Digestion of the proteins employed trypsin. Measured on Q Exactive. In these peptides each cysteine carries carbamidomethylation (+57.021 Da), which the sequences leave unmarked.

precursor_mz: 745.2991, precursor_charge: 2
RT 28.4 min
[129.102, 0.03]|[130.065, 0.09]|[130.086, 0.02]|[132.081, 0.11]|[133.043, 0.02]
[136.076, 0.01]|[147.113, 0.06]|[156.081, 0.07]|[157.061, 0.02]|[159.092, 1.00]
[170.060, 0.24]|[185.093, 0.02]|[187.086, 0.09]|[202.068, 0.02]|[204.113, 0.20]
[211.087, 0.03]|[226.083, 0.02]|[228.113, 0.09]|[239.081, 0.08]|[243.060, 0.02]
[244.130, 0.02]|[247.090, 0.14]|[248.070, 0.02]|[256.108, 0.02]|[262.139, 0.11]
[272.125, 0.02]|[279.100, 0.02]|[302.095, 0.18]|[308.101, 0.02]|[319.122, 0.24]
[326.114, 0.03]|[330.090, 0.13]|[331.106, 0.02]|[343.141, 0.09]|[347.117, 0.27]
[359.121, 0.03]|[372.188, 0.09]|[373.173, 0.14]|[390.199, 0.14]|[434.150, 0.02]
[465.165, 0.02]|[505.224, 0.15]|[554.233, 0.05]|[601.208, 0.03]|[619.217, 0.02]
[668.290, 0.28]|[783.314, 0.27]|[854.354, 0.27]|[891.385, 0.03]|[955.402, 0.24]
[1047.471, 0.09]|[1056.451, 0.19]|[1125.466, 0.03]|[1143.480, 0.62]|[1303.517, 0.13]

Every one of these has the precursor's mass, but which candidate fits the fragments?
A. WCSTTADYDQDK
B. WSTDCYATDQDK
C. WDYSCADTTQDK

A, that is, WCSTTADYDQDK.

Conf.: 0.99
Identified fragments: imm. W = 159.09; y10 = 1143.48; y5 = 668.29; y7 = 854.35; y6 = 783.31; b2 = 347.12; a2 = 319.12; y8 = 955.40; y9 = 1056.45; y4 = 505.22; y3-NH3 = 373.17; y3 = 390.20; y11 = 1303.52; y2 = 262.14; y3-H2O = 372.19; y1 = 147.11; y10-H2O = 1125.47; y1-H2O = 129.10; int. DQD = 359.12; int. DY = 279.10; imm. C(cam) = 133.04; b3 = 434.15; y1-NH3 = 130.09; y2-H2O = 244.13; int. ADYD = 465.17; int. CS = 248.07; imm. Y = 136.08